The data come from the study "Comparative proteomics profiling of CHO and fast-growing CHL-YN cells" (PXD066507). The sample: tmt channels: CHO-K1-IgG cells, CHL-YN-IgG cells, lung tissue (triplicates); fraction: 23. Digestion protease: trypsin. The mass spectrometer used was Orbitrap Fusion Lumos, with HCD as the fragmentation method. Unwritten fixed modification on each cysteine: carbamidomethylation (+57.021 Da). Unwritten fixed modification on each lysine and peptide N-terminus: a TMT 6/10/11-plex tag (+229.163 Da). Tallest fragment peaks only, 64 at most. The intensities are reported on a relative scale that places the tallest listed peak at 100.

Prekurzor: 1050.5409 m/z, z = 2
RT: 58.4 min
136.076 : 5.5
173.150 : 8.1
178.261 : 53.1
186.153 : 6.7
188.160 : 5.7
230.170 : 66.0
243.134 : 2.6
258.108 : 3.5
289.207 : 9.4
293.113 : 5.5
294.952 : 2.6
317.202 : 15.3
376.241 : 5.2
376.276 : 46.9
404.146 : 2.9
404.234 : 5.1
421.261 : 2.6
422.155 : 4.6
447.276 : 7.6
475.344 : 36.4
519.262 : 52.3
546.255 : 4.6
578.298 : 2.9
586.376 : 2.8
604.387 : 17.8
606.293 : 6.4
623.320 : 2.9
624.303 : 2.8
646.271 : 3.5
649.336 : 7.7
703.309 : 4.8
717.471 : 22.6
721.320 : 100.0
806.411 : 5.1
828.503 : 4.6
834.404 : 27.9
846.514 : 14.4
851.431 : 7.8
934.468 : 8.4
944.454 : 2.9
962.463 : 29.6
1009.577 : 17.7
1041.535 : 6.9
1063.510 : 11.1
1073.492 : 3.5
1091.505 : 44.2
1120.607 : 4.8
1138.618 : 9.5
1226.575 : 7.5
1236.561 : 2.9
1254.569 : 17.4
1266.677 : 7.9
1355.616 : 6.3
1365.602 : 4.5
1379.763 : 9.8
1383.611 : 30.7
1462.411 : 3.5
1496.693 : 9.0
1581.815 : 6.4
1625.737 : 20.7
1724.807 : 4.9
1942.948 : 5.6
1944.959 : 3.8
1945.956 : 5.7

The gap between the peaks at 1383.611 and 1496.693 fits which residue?
The observed gap, 113.082, agrees with the residue mass of leucine or isoleucine (L/I), 113.084.

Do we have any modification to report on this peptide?
No, nothing to report.

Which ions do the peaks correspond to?
721.320 = b5; 230.170 = whole tag; 519.262 = b3; 376.276 = y1; 1091.505 = b8; 475.344 = y2; 1383.611 = b10; 962.463 = b7; 834.404 = b6; 717.471 = y4; 1625.737 = b12; 604.387 = y3; 1009.577 = y6; 1254.569 = b9; 317.202 = b1; 846.514 = y5; 1063.510 = a8; 1379.763 = y9; 1138.618 = y7; 289.207 = a1; 1496.693 = b11; 934.468 = a7; 1266.677 = y8; 1226.575 = a9; 1041.535 = precursor-H2O(2+); 606.293 = b4; 1581.815 = y11; 1355.616 = a10; 136.076 = imm(Y); 293.113 = internal-EY; 376.241 = a2; 806.411 = a6; 404.234 = b2; 1724.807 = b13; 1120.607 = y7-H2O; 703.309 = b5-H2O; 422.155 = internal-EYE; 828.503 = y5-H2O; 1365.602 = b10-H2O; 1073.492 = b8-H2O; 258.108 = internal-QE; 404.146 = internal-EYE-H2O; 1236.561 = b9-H2O; 578.298 = a4; 944.454 = b7-H2O; 586.376 = y3-H2O; 243.134 = internal-EL

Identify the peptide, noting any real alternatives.
1. SSDSDLQEYELEVK (confident, 99%)

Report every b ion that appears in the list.
b1, b2, b3, b4, b5, b6, b7, b8, b9, b10, b11, b12 and b13.

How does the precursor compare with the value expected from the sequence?
Using the theoretical m/z of 1050.5411, one obtains an error of -0.2 ppm.

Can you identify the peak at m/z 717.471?
The annotation at m/z 717.471 is y4, which stands for the last 4 residues (LEVK), charge 1+.